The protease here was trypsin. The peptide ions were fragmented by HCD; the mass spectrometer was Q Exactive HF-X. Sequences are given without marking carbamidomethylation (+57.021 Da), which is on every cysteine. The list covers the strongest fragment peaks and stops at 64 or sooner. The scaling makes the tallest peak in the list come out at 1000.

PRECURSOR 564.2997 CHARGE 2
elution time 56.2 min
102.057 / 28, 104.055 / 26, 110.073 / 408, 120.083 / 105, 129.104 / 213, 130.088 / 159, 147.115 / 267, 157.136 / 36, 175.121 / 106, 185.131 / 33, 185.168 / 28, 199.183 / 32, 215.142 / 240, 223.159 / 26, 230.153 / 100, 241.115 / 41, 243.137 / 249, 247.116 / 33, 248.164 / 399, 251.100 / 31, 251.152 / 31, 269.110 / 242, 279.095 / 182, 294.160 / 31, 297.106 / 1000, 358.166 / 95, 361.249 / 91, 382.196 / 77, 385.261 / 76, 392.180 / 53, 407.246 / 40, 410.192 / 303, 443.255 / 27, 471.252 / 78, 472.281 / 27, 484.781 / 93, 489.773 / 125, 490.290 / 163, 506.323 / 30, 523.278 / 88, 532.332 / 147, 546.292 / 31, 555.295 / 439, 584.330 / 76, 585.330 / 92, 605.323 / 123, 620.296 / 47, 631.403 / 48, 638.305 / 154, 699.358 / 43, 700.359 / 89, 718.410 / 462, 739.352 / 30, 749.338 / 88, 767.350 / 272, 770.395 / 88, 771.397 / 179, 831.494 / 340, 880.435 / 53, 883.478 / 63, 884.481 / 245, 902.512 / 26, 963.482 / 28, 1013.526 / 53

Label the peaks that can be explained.
* 147.115 = y1
* 248.164 = y2
* 361.249 = y3
* 490.290 = y4
* 605.323 = y5
* 718.410 = y6
* 831.494 = y7
* 484.781 = y8^2
* 297.106 = b2
* 410.192 = b3
* 523.278 = b4
* 638.305 = b5
* 767.350 = b6
* 880.435 = b7
* 129.104 = y1-H2O
* 130.088 = y1-NH3
* 230.153 = y2-H2O
* 472.281 = y4-H2O
* 294.160 = y5-H2O^2
* 407.246 = y7-H2O^2
* 279.095 = b2-H2O
* 392.180 = b3-H2O
* 620.296 = b5-H2O
* 749.338 = b6-H2O
* 963.482 = b8-H2O
* 269.110 = a2
* 382.196 = a3
* 739.352 = a6
* 555.295 = parent-H2O^2
* 215.142 = internal IT
* 223.159 = internal HI-CO
* 243.137 = internal EI
* 251.152 = internal HI
* 358.166 = internal LDE
* 471.252 = internal ILDE
* 102.057 = imm. E
* 104.055 = imm. M
* 110.073 = imm. H

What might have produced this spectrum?
[Formyl]-MHILDEITK
Conf.: 90%